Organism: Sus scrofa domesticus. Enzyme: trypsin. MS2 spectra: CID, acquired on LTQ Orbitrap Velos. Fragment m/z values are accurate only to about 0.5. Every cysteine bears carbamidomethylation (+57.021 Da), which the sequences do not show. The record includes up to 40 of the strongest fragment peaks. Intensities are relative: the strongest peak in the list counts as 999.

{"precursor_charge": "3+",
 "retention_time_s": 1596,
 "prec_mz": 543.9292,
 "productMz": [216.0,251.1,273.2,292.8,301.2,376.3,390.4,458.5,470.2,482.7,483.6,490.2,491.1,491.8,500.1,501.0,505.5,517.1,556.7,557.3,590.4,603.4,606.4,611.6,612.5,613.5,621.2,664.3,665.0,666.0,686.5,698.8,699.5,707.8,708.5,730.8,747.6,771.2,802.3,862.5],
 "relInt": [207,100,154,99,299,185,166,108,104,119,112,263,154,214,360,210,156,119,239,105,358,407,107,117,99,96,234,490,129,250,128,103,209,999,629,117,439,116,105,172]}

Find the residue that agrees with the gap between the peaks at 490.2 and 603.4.
The observed gap, 113.2, agrees with the residue mass of leucine or isoleucine (L/I), 113.1.

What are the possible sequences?
TNSSQLHCVLNSNR
Conf.: secure, 99%

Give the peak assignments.
376.3 is y3, 490.2 is y4, 603.4 is y5, 862.5 is y7, 500.1 is y8 2+, 621.2 is y10 2+, 664.3 is y11 2+, 707.8 is y12 2+, 216.0 is b2, 390.4 is b4, 505.5 is b9-H2O 2+

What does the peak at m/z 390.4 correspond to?
m/z 390.4 is assigned as b4, that is, the first 4 residues (TNSS), charge 1+.

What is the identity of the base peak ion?
m/z 707.8 = y12 2+; the last 12 residues (SSQLHCVLNSNR), charge 2+.

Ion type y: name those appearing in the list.
y3, y4, y5, y7, y8, y10, y11 and y12.

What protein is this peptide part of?
Synaptogyrin (SYNGR4, F1RL96), residues 50 to 63; the same sequence is also encoded elsewhere (other genes: 2).